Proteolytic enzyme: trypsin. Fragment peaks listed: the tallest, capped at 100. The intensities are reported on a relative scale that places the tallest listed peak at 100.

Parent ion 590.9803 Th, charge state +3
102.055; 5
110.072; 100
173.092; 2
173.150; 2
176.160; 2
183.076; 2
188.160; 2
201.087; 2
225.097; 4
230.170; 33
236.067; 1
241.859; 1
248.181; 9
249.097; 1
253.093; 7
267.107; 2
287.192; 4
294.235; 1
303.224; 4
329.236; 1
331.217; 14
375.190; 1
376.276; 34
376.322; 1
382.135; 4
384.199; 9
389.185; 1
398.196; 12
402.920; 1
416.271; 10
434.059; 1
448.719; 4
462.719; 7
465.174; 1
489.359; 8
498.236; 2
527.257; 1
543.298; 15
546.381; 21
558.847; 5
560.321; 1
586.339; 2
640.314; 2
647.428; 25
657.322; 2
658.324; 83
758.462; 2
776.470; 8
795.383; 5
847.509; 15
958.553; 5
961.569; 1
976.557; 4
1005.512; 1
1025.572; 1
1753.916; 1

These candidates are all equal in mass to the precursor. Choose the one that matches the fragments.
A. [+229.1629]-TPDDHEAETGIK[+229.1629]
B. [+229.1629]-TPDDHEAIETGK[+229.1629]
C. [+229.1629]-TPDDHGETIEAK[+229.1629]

Candidate A.

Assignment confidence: very high, 99%
Annotation: 110.072 imm. H, 658.324 b4, 376.276 y1, 230.170 intact tag, 647.428 y4, 546.381 y3, 847.509 y6, 543.298 b3, 331.217 b1, 398.196 b5++, 776.470 y5, 489.359 y2, 462.719 b6++, 253.093 internal DH, 102.055 imm. E, 795.383 b5, 303.224 a1, 382.135 internal DHE, 976.557 y7, 225.097 internal DH-CO, 758.462 y5-H2O, 183.076 internal EA-H2O, 267.107 internal HE, 498.236 b7++, 201.087 internal EA, 640.314 b4-H2O, 173.092 internal EA-CO, 465.174 internal PDDH, 249.097 internal HE-H2O